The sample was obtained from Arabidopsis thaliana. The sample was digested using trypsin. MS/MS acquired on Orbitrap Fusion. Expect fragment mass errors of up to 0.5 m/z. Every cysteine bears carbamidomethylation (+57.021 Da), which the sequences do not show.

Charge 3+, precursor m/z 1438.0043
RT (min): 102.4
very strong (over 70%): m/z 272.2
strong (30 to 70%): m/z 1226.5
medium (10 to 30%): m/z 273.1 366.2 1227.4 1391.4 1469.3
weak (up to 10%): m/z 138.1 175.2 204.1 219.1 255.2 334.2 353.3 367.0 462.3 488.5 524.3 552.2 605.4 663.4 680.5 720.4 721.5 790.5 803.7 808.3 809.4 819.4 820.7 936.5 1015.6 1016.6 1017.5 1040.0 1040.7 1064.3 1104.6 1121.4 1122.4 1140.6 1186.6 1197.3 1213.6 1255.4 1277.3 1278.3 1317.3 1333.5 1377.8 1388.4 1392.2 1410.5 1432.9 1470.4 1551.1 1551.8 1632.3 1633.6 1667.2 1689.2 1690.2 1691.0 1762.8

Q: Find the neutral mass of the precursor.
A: Applying (m/z − 1.00728) × 3 yields 4310.991 Da.

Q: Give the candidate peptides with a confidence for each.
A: AM[+15.9949]FWQQQNYYGVDLTPLYGSAHQGYFSQPVVDAFDPR
Certainty: confident, 99%

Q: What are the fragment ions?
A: 175.2 y1; 272.2 y2; 605.4 y5; 720.4 y6; 819.4 y7; 1015.6 y9; 1121.4 y20^2; 1226.5 y22^2; 1333.5 y24^2; 219.1 b2; 366.2 b3; 552.2 b4; 808.3 b6; 936.5 b7; 255.2 y2-NH3; 663.4 b5-NH3; 524.3 a4; 367.0 b3 13C; 721.5 y6 13C; 1016.6 y9 13C

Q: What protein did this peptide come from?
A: Probable histone-arginine methyltransferase 1.3 (PRMT13, Q84W92), residues 311 to 347 (other genes whose proteins hold it: 1).

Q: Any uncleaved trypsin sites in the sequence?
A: The peptide contains none.

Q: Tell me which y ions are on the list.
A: y1, y2, y5, y6, y7, y9, y20, y22 and y24.

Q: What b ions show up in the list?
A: b2, b3, b4, b6 and b7.